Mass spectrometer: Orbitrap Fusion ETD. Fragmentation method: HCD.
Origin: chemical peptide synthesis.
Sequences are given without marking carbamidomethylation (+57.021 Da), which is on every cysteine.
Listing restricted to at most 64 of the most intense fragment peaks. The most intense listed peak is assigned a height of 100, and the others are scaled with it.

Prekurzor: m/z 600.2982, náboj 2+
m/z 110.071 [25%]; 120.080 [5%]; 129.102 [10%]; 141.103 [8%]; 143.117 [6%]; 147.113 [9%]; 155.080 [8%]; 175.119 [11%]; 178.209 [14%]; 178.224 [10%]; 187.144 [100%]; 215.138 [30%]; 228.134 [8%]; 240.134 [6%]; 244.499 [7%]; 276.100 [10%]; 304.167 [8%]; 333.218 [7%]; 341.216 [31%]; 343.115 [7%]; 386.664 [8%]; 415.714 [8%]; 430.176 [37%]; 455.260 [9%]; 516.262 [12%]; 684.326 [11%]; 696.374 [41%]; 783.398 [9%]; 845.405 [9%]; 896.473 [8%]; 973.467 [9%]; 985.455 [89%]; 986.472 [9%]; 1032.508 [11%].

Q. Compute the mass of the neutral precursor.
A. Subtract 1.00728 from the m/z and multiply the result by 2: 1198.582 Da.

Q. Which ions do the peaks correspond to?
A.
129.102	y1-H2O+
147.113	y1+
187.144	a2+
215.138	b2+
341.216	y3+
455.260	y4+
516.262	b5+
684.326	y6+
783.398	y7+
985.455	y9+
986.472	y9+ iso1

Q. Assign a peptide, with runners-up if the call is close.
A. TLSDVNDNPPK 99%

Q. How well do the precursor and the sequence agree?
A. Error -0.9 ppm vs. calculated m/z 600.2988.

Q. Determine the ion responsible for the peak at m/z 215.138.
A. Peak at m/z 215.138, assigned b2+: the first 2 residues (TL), charge 1+.

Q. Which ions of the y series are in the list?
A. y1, y3, y4, y6, y7 and y9.

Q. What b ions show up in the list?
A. b2 and b5.